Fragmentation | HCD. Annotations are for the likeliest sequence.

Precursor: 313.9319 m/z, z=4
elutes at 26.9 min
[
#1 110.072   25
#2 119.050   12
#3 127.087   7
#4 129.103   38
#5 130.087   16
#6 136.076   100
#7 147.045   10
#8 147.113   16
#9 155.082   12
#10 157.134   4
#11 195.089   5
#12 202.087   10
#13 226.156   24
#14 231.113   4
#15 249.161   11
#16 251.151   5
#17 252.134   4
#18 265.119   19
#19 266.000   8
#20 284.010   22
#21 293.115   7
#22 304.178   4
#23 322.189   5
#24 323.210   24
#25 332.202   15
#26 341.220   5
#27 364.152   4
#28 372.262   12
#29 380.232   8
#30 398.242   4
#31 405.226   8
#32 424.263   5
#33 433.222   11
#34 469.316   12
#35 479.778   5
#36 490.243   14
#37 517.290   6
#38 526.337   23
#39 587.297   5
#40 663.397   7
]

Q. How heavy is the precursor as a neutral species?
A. 1251.698 Da, calculated as (m/z − 1.00728) × 4.

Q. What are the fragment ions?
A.
- 147.113: y1
- 372.262: y3
- 469.316: y4
- 526.337: y5
- 663.397: y6
- 332.202: y6++
- 424.263: y8++
- 129.103: y1-H2O
- 130.087: y1-NH3
- 380.232: y7-NH3++
- 479.778: y9-H2O++
- 249.161: a2
- 127.087: internal GP-CO
- 155.082: internal GP
- 195.089: internal HG
- 226.156: internal PK
- 251.151: internal LH
- 252.134: internal GPP
- 265.119: internal YE-CO
- 293.115: internal YE
- 322.189: internal ALH
- 323.210: internal PPK
- 364.152: internal YEA
- 405.226: internal LHGP
- 110.072: Imm-H
- 136.076: Imm-Y

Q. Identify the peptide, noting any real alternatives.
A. LYEALHGPPKK (0.99)

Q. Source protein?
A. Adenylosuccinate synthetase isozyme 2 (ADSS2, P30520), residues 238 to 248.

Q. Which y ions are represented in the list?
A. y1, y3, y4, y5, y6 and y8.

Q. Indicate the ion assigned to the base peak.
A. m/z 136.076 corresponds to Imm-Y, i.e. the immonium ion of tyrosine.

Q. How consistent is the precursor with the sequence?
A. Using the theoretical m/z of 313.9317, one obtains an error of +0.7 ppm.